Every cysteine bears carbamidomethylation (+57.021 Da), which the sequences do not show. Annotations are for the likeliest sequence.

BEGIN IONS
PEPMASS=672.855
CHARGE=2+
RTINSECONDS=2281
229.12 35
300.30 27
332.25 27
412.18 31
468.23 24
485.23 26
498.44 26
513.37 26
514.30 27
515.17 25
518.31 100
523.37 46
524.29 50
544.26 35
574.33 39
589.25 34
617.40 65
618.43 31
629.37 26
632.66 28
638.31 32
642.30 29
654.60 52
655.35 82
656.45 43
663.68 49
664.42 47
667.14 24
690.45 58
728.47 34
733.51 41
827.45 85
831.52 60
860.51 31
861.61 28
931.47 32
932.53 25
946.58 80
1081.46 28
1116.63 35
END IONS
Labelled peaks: y3 +GQK (332.25) | y5 +SV (518.31) | y6 +V (617.40) | y8 +DV (831.52) | y9 +D (946.58) | y10^2+ +V (523.37) | y11 +A (1116.63) | b2 +VE (229.12) | b5 +AVD (514.30) | b6 +D (629.37) | b7 +V (728.47) | b8 +V (827.45) | b3 or y6-H2O^2+ (300.30) | parent-H2O^2+ (663.68) | y6 isotope (618.43)
Leading candidate: VEAVDDVVSVGQK
Estimated confidence: high, 99%
Not ruled out: n/a
Modified residues: none
Theoretical neutral mass: 1343.6933 Da
Explained intensity: 45%
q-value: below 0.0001
Protein match: Polyribonucleotide nucleotidyltransferase (pnp, U1F923)
Residues: 694-706
Order taken from the database: V1-E2, S9-V10, G11-K13

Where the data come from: The sample was prepared from Cutibacterium granulosum DSM 20700. The enzyme used for digestion was trypsin. Instrument: Orbitrap Fusion Lumos; fragmentation: CID. Expect fragment mass errors of up to 0.5 m/z.